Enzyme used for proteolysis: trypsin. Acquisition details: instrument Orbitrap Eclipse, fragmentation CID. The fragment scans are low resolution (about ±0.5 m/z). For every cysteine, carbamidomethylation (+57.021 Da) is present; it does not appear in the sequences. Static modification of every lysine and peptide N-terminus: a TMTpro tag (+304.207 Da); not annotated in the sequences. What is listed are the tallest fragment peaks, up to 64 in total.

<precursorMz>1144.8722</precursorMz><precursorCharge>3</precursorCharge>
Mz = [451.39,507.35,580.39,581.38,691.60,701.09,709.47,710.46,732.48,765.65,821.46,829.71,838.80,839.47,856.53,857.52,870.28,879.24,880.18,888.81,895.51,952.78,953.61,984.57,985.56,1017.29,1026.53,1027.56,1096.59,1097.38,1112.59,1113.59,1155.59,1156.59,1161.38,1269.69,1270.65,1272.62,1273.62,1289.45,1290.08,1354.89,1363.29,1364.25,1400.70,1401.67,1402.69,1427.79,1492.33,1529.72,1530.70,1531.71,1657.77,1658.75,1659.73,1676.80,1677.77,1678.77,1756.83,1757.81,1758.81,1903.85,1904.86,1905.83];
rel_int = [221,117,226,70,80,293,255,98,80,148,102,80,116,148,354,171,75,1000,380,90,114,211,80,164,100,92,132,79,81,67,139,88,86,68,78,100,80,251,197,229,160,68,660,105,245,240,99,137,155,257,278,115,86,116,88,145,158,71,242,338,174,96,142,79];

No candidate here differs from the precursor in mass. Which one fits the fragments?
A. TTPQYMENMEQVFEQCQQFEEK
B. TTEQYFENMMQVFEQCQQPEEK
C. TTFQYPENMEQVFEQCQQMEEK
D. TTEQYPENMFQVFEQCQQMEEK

A
Ion types: b and y; matched: 25 for A, 4 for B, 6 for C and 6 for D.

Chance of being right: 0.99
Fragment ions: b12^2 879.24 | y4 856.53 | y8^2 or b9^2 701.09 | y9 or b10 1529.72 | y3 709.47 | y7 1272.62 | y8 or b9 1400.70 | b12 1756.83 | b18^2 1289.45 | y2 580.39 | y1 451.39 | y12^2 or b13^2 952.78 | y7+i 1273.62 | y4+i 857.52 | y5 984.57 | y10+i 1677.77 | y9^2 or b10^2 765.65 | y10 1676.80 | y6 1112.59 | b6 1026.53 | b2 507.35 | y10-H2O 1658.75 | b5 895.51 | b8 or y17^2 1269.69 | y5+i 985.56 | y3+i 710.46 | y12 or b13 1903.85 | y13^2 or b14^2 1017.29 | y11^2 888.81 | y10-H2O+i 1659.73 | y6+i 1113.59 | b7 1155.59 | b11 1657.77 | b11^2 829.71 | b4 732.48 | b6+i 1027.56 | b16^2 1161.38 | y2+i 581.38 | b7+i 1156.59